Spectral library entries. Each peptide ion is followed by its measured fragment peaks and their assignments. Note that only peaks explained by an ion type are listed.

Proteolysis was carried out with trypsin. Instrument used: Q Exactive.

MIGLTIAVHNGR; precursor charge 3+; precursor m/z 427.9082
{104.053, 42} "immonium M"
{110.072, 5} "immonium H"
{143.118, 23} "internal IG-CO"
{171.113, 16} "internal IG"
{187.144, 13} "internal LT-CO"
{215.139, 7} "internal LT"
{217.137, 100} "a2"
{232.141, 2} "y2"
{242.124, 6} "y4^2"
{245.131, 7} "b2"
{254.149, 13} "internal GLT-H2O"
{272.160, 23} "internal GLT"
{286.176, 5} "internal TIA"
{291.657, 5} "y5^2"
{302.152, 5} "b3"
{327.177, 10} "y6^2"
{346.183, 10} "y3"
{383.719, 10} "y7^2"
{425.239, 2} "y8-H2O^2"
{434.243, 16} "y8^2"
{483.242, 31} "y4"
{490.785, 3} "y9^2"
{510.289, 6} "y10-H2O^2"
{519.297, 15} "y10^2"
{582.310, 28} "y5"
{653.347, 67} "y6"
{766.433, 21} "y7"
{867.480, 16} "y8"
{1037.590, 2} "y10"
Match probability: 0.99

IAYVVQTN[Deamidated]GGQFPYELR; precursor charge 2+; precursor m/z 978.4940
{136.076, 91} "immonium Y"
{175.118, 8} "y1"
{185.128, 26} "b2"
{199.143, 6} "internal VV"
{228.134, 7} "internal VQ"
{235.144, 18} "internal YV-CO"
{263.138, 20} "internal YV"
{288.202, 23} "y2"
{327.202, 7} "internal VVQ"
{334.176, 24} "internal AYV"
{348.192, 100} "b3"
{417.244, 6} "y3"
{419.267, 36} "a4"
{433.246, 32} "internal AYVV"
{447.263, 50} "b4"
{546.328, 9} "b5"
{677.361, 63} "y5"
{696.831, 7} "y12-H2O^2"
{824.429, 22} "y6"
{969.973, 7} "p-NH3^2"
{1066.530, 52} "y9"
{1163.540, 7} "y10-H2O"
{1181.560, 76} "y10"
{1265.590, 6} "y11-NH3"
{1282.610, 99} "y11"
{1393.630, 25} "y12-NH3"
{1410.660, 90} "y12"
{1509.730, 76} "y13"
{1608.820, 7} "y14"
Match probability: 0.99

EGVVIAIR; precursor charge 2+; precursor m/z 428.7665
{102.055, 15} "a1"
{157.133, 2} "internal IA-CO"
{158.091, 2} "y1-NH3"
{159.077, 4} "a2"
{169.061, 11} "b2-H2O"
{171.149, 9} "internal VV-CO"
{175.119, 25} "y1"
{185.128, 5} "internal IA"
{185.165, 12} "internal VI-CO"
{187.071, 36} "b2"
{199.144, 5} "internal VV"
{213.159, 6} "internal VI"
{236.667, 1} "y4^2"
{258.145, 6} "a3"
{268.130, 12} "b3-H2O"
{271.177, 4} "y2-NH3"
{284.196, 2} "internal VIA"
{286.140, 19} "b3"
{288.203, 12} "y2"
{342.212, 4} "y3-NH3"
{359.240, 84} "y3"
{367.198, 15} "b4-H2O"
{385.206, 2} "b4"
{455.296, 1} "y4-NH3"
{472.324, 100} "y4"
{571.392, 75} "y5"
{670.464, 8} "y6"
{727.479, 9} "y7"
Match probability: 0.99

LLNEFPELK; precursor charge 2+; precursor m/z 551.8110
{102.055, 5} "immonium E"
{120.081, 30} "immonium F"
{129.102, 11} "y1-H2O"
{130.086, 7} "y1-NH3"
{147.113, 14} "y1"
{199.180, 100} "a2"
{216.098, 4} "internal NE-CO"
{227.175, 29} "b2"
{228.134, 5} "internal LN"
{244.093, 14} "internal NE"
{260.197, 18} "y2"
{340.185, 9} "internal PEL"
{357.177, 5} "internal LNE"
{391.160, 8} "internal NEF"
{468.281, 3} "y4-H2O"
{486.292, 63} "y4"
{633.361, 24} "y5"
{762.401, 14} "y6"
{859.417, 9} "y7-NH3"
{876.445, 70} "y7"
{972.495, 5} "y8-NH3"
{989.530, 16} "y8"
Match probability: 0.99